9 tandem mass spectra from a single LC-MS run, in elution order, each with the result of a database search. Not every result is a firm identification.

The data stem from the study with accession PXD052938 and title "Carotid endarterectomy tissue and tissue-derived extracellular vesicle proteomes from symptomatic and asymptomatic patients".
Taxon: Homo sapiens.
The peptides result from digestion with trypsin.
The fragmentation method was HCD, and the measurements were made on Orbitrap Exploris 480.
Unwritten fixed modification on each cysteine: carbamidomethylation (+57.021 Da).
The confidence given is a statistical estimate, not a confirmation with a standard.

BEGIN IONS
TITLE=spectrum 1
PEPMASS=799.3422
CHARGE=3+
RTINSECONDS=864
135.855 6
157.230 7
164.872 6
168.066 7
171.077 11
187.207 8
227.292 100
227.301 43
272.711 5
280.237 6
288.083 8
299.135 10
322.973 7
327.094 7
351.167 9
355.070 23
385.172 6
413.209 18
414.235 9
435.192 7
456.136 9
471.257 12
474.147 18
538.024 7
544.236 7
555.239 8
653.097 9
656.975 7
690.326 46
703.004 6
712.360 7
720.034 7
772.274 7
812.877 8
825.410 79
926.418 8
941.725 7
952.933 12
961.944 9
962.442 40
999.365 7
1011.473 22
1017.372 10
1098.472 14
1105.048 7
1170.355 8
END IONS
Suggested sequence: GDDGEP(ox)GQTGSP(ox)GPTGEP(ox)GPSGPP(ox)GK (0.35)
Peak identities:
  414.235 y(4)
  471.257 y(5)
  712.360 y(8)
  825.410 y(9)
  413.209 y(9)^2
  1011.473 y(11)
  690.326 y(15)^2
  812.877 y(18)^2
  961.944 y(21)^2
  288.083 b(3)
  474.147 b(5)
  772.274 b(8)
  1017.372 b(11)
  952.933 y(21)-H2O^2
  327.094 b(4)-H2O
  456.136 b(5)-H2O
  999.365 b(11)-H2O
  171.077 internal P(ox)G
  299.135 internal P(ox)GQ
  385.172 internal PTGE
  544.236 internal P(ox)GQTGS
  555.239 internal P(ox)GPTGE

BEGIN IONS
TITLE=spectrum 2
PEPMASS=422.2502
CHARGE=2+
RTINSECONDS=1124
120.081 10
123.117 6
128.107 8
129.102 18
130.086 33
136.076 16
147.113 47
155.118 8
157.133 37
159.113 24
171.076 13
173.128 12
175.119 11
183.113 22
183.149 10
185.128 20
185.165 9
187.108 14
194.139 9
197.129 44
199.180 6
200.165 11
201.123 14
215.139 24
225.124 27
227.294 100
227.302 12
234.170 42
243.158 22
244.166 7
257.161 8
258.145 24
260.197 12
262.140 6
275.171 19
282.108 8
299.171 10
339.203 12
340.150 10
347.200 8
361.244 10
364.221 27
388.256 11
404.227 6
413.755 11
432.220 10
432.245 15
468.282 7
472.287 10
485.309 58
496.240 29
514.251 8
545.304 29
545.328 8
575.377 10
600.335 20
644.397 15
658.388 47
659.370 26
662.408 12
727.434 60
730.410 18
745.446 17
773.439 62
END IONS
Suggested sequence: LANIAVDK (0.99)
Peak identities:
  147.113 y(1)
  262.140 y(2)
  432.245 y(4)
  545.328 y(5)
  659.370 y(6)
  730.410 y(7)
  185.128 b(2)
  299.171 b(3)
  129.102 y(1)-H2O
  130.086 y(1)-NH3
  157.133 a(2)

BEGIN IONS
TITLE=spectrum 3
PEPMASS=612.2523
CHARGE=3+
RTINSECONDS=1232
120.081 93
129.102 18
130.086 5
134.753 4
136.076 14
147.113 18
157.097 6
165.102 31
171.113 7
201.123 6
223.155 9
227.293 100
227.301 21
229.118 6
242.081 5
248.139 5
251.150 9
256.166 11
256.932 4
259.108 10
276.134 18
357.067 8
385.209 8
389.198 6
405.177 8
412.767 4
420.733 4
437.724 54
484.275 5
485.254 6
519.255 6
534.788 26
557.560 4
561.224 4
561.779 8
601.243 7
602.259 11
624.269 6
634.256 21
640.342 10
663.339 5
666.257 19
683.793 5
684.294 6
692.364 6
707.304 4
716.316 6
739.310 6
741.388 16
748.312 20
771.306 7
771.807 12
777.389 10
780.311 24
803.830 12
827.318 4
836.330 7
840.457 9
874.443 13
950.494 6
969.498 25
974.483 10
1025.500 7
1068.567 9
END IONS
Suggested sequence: FQEVFM(ox)EHMSNM(diox)EK (0.15); or FQEVFM(ox)EHM(diox)SNMEK (0.15); or FQEVFMEHM(diox)SNM(ox)EK (0.10)
The fragments leave the site open.
Peak identities (best match):
  147.113 y(1)
  771.306 y(6)
  666.257 y(10)^2
  276.134 b(2)
  405.177 b(3)
  129.102 y(1)-H2O
  130.086 y(1)-NH3
  634.256 y(10)-CH4SO^2
  259.108 b(2)-NH3
  248.139 a(2)
  120.081 immonium F

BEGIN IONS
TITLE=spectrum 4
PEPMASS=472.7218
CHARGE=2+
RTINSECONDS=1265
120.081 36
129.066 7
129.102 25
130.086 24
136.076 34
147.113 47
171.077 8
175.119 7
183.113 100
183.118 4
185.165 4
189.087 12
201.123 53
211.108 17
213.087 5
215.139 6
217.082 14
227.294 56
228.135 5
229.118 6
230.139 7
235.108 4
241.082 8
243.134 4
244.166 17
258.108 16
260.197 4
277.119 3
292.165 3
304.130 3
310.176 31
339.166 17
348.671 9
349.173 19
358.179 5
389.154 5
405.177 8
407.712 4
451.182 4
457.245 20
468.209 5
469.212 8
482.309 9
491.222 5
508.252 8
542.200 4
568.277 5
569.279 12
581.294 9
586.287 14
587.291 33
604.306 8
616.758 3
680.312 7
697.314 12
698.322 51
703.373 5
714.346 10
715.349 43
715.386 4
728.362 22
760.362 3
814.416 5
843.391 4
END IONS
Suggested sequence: TDFSSYPK (0.99)
Peak identities:
  147.113 y(1)
  244.166 y(2)
  581.294 y(5)
  728.362 y(6)
  843.391 y(7)
  217.082 b(2)
  451.182 b(4)
  129.102 y(1)-H2O
  130.086 y(1)-NH3
  189.087 a(2)
  120.081 immonium F
  136.076 immonium Y

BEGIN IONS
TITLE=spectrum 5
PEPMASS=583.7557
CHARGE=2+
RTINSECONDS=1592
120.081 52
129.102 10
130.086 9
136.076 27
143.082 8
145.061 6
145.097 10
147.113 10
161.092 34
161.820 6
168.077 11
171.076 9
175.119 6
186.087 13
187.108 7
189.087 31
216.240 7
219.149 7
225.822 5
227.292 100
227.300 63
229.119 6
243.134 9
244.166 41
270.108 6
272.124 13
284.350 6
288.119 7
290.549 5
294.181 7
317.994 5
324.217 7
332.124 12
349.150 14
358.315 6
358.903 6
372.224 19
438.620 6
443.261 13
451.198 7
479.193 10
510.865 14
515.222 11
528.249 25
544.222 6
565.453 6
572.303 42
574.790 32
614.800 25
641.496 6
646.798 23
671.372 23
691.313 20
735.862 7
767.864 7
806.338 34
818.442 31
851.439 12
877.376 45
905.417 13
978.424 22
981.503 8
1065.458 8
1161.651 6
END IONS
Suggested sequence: TSTADYAM(diox)FK (0.90)
Peak identities:
  147.113 y(1)
  294.181 y(2)
  528.249 y(4)
  691.313 y(5)
  806.338 y(6)
  877.376 y(7)
  978.424 y(8)
  1065.458 y(9)
  189.087 b(2)
  129.102 y(1)-H2O
  130.086 y(1)-NH3
  171.076 b(2)-H2O
  272.124 b(3)-H2O
  161.092 a(2)
  270.108 internal TAD-H2O
  288.119 internal TAD
  120.081 immonium F
  136.076 immonium Y

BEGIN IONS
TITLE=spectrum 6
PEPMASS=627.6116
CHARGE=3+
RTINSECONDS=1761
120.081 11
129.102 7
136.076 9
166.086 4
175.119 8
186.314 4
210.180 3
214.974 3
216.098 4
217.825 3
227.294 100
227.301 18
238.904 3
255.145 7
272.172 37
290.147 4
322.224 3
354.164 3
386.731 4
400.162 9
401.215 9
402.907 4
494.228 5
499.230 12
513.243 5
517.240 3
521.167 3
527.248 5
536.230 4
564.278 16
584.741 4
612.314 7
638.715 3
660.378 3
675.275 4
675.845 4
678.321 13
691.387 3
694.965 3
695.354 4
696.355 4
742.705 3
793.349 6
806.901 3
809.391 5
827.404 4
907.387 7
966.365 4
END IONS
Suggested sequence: FDHVITNM(ox)NN(deam)NYEPR (0.95)
Peak identities:
  175.119 y(1)
  272.172 y(2)
  401.215 y(3)
  564.278 y(4)
  678.321 y(5)
  793.349 y(6)
  907.387 y(7)
  584.741 y(9)^2
  400.162 b(3)
  499.230 b(4)
  612.314 b(5)
  827.404 b(7)
  255.145 y(2)-NH3
  695.354 b(6)-H2O
  809.391 b(7)-H2O
  536.230 b(9)-NH3^2
  216.098 internal TN
  120.081 immonium F
  136.076 immonium Y

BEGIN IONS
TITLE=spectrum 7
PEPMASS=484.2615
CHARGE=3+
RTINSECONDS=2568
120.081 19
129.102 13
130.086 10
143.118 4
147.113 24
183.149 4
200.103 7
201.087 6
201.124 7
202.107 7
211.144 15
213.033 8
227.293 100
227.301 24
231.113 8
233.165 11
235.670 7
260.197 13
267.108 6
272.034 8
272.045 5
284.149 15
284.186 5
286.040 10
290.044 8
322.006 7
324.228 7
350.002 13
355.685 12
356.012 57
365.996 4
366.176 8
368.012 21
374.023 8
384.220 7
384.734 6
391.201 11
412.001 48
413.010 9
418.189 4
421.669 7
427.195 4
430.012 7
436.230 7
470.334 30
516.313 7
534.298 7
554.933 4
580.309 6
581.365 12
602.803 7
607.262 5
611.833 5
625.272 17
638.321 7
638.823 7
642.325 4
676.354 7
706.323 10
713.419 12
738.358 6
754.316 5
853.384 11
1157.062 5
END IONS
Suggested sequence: VEHW(ox)GLDQPLLK (0.70)
Peak identities:
  147.113 y(1)
  260.197 y(2)
  470.334 y(4)
  235.670 y(4)^2
  713.419 y(6)
  611.833 y(10)^2
  676.354 y(11)^2
  366.176 b(3)
  625.272 b(5)
  738.358 b(6)
  853.384 b(7)
  427.195 b(7)^2
  129.102 y(1)-H2O
  130.086 y(1)-NH3
  581.365 y(5)-NH3
  534.298 y(9)-H2O^2
  607.262 b(5)-H2O
  418.189 b(7)-H2O^2
  201.124 a(2)
  324.228 internal PLL

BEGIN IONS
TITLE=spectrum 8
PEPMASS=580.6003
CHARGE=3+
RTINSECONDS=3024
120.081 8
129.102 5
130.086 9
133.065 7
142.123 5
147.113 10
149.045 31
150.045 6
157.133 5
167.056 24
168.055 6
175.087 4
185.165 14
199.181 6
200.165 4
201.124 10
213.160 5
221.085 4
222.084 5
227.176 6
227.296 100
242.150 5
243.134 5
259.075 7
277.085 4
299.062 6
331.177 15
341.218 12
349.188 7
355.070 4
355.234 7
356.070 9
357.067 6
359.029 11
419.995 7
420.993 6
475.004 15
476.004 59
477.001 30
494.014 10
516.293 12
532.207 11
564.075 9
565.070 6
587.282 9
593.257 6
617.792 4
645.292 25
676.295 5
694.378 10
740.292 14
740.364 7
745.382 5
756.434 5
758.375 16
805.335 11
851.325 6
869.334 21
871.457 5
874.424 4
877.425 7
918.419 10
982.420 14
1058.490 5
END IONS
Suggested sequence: M(ox)GPTELLIEM(diox)EDWK (0.15); or M(ox)GPTELLIEMEDW(diox)K (0.15); or MGP(ox)TELLIEM(diox)EDWK (0.05)
The fragments leave the site open.
Peak identities (best match):
  147.113 y(1)
  740.292 y(5)
  869.334 y(6)
  982.420 y(7)
  532.207 b(5)
  645.292 b(6)
  758.375 b(7)
  871.457 b(8)
  129.102 y(1)-H2O
  130.086 y(1)-NH3
  851.325 y(6)-H2O
  694.378 b(7)-CH4SO
  740.364 b(7)-H2O

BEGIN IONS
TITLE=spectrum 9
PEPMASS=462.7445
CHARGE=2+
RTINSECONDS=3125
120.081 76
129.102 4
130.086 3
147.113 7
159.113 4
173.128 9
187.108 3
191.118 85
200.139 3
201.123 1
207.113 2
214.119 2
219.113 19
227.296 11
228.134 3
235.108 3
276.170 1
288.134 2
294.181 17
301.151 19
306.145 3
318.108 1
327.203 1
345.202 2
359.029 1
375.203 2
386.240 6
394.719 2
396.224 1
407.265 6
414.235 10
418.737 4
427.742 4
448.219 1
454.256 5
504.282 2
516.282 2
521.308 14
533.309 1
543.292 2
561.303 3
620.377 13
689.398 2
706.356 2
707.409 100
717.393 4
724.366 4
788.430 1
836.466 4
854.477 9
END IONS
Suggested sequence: unidentified